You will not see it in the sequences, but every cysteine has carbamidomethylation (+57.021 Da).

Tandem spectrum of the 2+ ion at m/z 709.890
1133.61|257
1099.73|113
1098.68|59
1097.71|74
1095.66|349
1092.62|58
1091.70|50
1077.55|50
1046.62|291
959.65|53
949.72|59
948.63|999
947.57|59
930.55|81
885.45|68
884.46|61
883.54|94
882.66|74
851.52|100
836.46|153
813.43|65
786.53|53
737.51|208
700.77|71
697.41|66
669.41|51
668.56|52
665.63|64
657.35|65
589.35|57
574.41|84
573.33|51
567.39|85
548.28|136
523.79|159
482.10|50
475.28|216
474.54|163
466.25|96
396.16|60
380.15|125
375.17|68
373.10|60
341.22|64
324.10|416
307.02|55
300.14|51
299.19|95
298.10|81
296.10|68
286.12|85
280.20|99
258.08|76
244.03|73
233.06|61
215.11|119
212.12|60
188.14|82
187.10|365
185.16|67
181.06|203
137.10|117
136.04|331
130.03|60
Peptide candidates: {"VWSPLVTEEGK[Label:13C(6)15N(2)]R[Label:13C(6)15N(4)]": "firm"}
Modified residues: a heavy SILAC label on K11 and a heavy SILAC label on R12
Elemental formula: C51[13C]12H101N11[15N]6O19
Calculated mass: 1417.7684 Da
Backbone bonds with an ion: 6 of 11
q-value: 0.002
From protein: PDZ and LIM domain protein 1 (PDLIM1, O00151)
Taxon: Homo sapiens
Neutral mass: 1417.765 Da
Order taken from the database: V1-W2, T7-K11
Annotated peaks:
1133.61|257 <y10>
1099.73|113 <?>
1098.68|59 <?>
1097.71|74 <?>
1095.66|349 <?>
1092.62|58 <?>
1091.70|50 <?>
1077.55|50 <?>
1046.62|291 <y9>
959.65|53 <?>
949.72|59 <?>
948.63|999 <?>
947.57|59 <?>
930.55|81 <?>
885.45|68 <?>
884.46|61 <?>
883.54|94 <?>
882.66|74 <?>
851.52|100 <?>
836.46|153 <y7>
813.43|65 <?>
786.53|53 <?>
737.51|208 <y6>
700.77|71 <?>
697.41|66 <?>
669.41|51 <?>
668.56|52 <?>
665.63|64 <?>
657.35|65 <?>
589.35|57 <?>
574.41|84 <?>
573.33|51 <?>
567.39|85 <y10 2+>
548.28|136 <?>
523.79|159 <y9 2+>
482.10|50 <?>
475.28|216 <y8 2+>
474.54|163 <?>
466.25|96 <y8-H2O 2+>
396.16|60 <?>
380.15|125 <?>
375.17|68 <?>
373.10|60 <b3>
341.22|64 <?>
324.10|416 <?>
307.02|55 <?>
300.14|51 <?>
299.19|95 <?>
298.10|81 <?>
296.10|68 <?>
286.12|85 <b2>
280.20|99 <?>
258.08|76 <a2>
244.03|73 <?>
233.06|61 <?>
215.11|119 <?>
212.12|60 <?>
188.14|82 <?>
187.10|365 <?>
185.16|67 <y1>
181.06|203 <?>
137.10|117 <?>
136.04|331 <?>
130.03|60 <?>

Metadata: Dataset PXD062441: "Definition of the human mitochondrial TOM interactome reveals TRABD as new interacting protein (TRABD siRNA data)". organism=Homo sapiens. The sample was digested using trypsin. Mass spectrometer: Orbitrap Ascend. Fragmentation method: HCD. The fragment scans are low resolution (about ±0.5 m/z).